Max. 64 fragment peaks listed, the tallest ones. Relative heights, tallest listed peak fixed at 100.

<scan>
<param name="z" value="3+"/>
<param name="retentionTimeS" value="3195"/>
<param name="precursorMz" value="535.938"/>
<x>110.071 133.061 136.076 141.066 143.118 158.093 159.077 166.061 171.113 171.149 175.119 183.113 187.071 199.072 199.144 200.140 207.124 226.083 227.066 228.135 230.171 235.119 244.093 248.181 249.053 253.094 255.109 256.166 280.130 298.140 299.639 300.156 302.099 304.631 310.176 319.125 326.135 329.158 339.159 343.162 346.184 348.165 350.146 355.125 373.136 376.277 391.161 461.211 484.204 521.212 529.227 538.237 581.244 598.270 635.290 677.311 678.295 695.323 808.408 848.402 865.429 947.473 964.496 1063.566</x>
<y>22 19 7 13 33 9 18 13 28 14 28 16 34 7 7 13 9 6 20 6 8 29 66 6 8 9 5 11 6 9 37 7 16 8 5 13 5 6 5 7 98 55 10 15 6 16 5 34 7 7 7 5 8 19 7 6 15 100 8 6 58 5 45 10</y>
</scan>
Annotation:
110.071 → immonium H
143.118 → a2
158.093 → y1-17
159.077 → internal-GE-28
171.113 → b2
171.149 → internal-VV-28
175.119 → y1
187.071 → internal-GE
199.144 → internal-VV
200.140 → internal-QV-28
207.124 → internal-PH-28
228.135 → internal-QV
235.119 → internal-PH
244.093 → internal-DQ
253.094 → internal-HD
256.166 → internal-VVG
299.639 → y5^2
300.156 → b3
302.099 → internal-GED
329.158 → y3-17
339.159 → y6-18^2
343.162 → internal-DQV
346.184 → y3
348.165 → y6^2
350.146 → internal-PHD
355.125 → internal-EDQ-18
373.136 → internal-EDQ
461.211 → y4
521.212 → internal-PHDGN
581.244 → y5-17
598.270 → y5
677.311 → y6-18
678.295 → y6-17
695.323 → y6
808.408 → y7
848.402 → y8-17
865.429 → y8
947.473 → y9-17
964.496 → y9
1063.566 → y10
Proposed sequence: LGEDQVVGLPHDGNR
Reliability: very strong
Calculated monoisotopic mass: 1604.7907 Da | Backbone bonds with an ion: 11 of 14 | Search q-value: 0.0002 | Source protein: Complex I assembly factor Egm, mitochondrial (Egm, Q5U117) | Residues whose order the peaks leave open: L1-G2, D4-Q5, G13-N14

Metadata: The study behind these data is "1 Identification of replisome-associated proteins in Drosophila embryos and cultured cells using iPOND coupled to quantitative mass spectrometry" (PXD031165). The material is from Drosophila melanogaster. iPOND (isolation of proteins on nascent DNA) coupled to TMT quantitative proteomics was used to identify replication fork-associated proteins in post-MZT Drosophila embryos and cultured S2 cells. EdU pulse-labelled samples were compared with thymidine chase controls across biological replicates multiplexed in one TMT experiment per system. Recorded for this sample: extract: iPOND streptavidin pull-down of EdU-labelled nascent chromatin; multiplexed conditions: EdU pulse and thymidine chase replicates. The sample was digested using trypsin. Fragmented by HCD.